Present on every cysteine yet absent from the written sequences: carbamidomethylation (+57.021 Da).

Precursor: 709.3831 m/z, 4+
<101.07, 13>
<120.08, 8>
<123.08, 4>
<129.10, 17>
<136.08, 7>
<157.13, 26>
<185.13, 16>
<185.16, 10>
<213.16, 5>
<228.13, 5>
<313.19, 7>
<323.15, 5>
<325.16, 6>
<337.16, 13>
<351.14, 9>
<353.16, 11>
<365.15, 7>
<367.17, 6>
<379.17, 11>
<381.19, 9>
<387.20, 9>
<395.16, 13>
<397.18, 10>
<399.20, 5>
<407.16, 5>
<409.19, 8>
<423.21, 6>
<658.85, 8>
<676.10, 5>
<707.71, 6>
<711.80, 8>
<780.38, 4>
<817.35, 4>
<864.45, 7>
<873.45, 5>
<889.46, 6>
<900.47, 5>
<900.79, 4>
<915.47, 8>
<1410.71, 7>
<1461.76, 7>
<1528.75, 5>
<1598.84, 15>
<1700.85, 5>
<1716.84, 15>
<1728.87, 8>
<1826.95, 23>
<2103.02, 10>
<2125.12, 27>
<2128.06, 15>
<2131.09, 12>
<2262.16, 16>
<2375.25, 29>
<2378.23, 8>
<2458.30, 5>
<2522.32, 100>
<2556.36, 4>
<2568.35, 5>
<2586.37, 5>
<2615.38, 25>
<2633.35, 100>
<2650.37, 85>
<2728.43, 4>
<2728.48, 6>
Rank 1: ALIVLAHSEKTSFNYAMKEAAVEALK
Confidence: possible
Ion assignments:
<101.07, 13> ?
<120.08, 8> imm F
<123.08, 4> ?
<129.10, 17> y1-H2O
<136.08, 7> imm Y
<157.13, 26> a2
<185.13, 16> b2
<185.16, 10> ?
<213.16, 5> ?
<228.13, 5> ?
<313.19, 7> ?
<323.15, 5> ?
<325.16, 6> ?
<337.16, 13> ?
<351.14, 9> ?
<353.16, 11> ?
<365.15, 7> ?
<367.17, 6> ?
<379.17, 11> ?
<381.19, 9> ?
<387.20, 9> ?
<395.16, 13> ?
<397.18, 10> ?
<399.20, 5> ?
<407.16, 5> ?
<409.19, 8> ?
<423.21, 6> ?
<658.85, 8> ?
<676.10, 5> ?
<707.71, 6> ?
<711.80, 8> ?
<780.38, 4> ?
<817.35, 4> ?
<864.45, 7> b16-H2O^2+
<873.45, 5> b16^2+
<889.46, 6> ?
<900.47, 5> ?
<900.79, 4> ?
<915.47, 8> ?
<1410.71, 7> ?
<1461.76, 7> ?
<1528.75, 5> ?
<1598.84, 15> ?
<1700.85, 5> ?
<1716.84, 15> ?
<1728.87, 8> b16-NH3
<1826.95, 23> ?
<2103.02, 10> ?
<2125.12, 27> ?
<2128.06, 15> ?
<2131.09, 12> ?
<2262.16, 16> ?
<2375.25, 29> b22
<2378.23, 8> ?
<2458.30, 5> ?
<2522.32, 100> ?
<2556.36, 4> ?
<2568.35, 5> ?
<2586.37, 5> ?
<2615.38, 25> ?
<2633.35, 100> y24-NH3
<2650.37, 85> y24
<2728.43, 4> ?
<2728.48, 6> ?

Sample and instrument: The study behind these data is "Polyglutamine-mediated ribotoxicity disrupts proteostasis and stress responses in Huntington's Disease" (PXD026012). Species listed for the study: Homo sapiens and Mus musculus. The sample: method: HCD, Orbitrap MS/MS peak list (MaxQuant). Protease for the digest: trypsin. Fragment m/z values are singly charged equivalents where a charge could be assigned, and as recorded otherwise.